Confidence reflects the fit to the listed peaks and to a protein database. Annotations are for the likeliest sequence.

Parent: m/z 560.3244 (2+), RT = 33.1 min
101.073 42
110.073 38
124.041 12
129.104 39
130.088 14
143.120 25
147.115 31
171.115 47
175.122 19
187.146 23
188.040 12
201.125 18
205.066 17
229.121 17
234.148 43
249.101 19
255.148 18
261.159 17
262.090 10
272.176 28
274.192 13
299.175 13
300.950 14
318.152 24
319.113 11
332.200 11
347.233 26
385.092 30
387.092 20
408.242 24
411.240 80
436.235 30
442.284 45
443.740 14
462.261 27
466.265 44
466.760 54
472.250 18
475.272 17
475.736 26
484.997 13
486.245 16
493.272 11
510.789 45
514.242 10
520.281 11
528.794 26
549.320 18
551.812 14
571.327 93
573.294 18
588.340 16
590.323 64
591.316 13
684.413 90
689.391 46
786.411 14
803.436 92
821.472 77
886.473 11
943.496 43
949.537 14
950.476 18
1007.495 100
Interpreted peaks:
* 175.122 = y1 +R
* 272.176 = y2 +P
* 442.284 = y4 +GL
* 571.327 = y5 +E
* 684.413 = y6 +I
* 821.472 = y7 +H
* 411.240 = y7++
* 949.537 = y8 +Q
* 475.272 = y8++
* 510.789 = y9++ +A
* 171.115 = b2 +VA
* 299.175 = b3 +Q
* 436.235 = b4 +H
* 549.320 = b5 +I
* 255.148 = y2-NH3
* 466.265 = y8-H2O++
* 466.760 = y8-NH3++
* 143.120 = a2
* 408.242 = a4
* 551.812 = parent-NH3++
* 101.073 = imm Q
* 110.073 = imm H
Suggested sequence: VAQHIEGLPR
Match confidence: 99%
Alternative assignments: none
PTMs: none | Molecular formula: C49H82N16O14 | Monoisotopic mass: 1118.6196 Da | Precursor mass error: +13.0 ppm | Cleavages seen: 8 of 9 | Residues the ladder does not order: G7-L8

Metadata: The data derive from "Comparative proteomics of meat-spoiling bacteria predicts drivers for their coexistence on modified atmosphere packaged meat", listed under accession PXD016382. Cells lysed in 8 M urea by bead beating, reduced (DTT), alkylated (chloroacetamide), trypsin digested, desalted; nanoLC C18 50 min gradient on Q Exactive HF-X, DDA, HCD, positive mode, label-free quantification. Sample conditions: material: bacterial cells; medium: meat simulation medium; time: exponential growth phase. Digestion: trypsin. Instrument used: Q Exactive HF-X. Fragmentation used: HCD.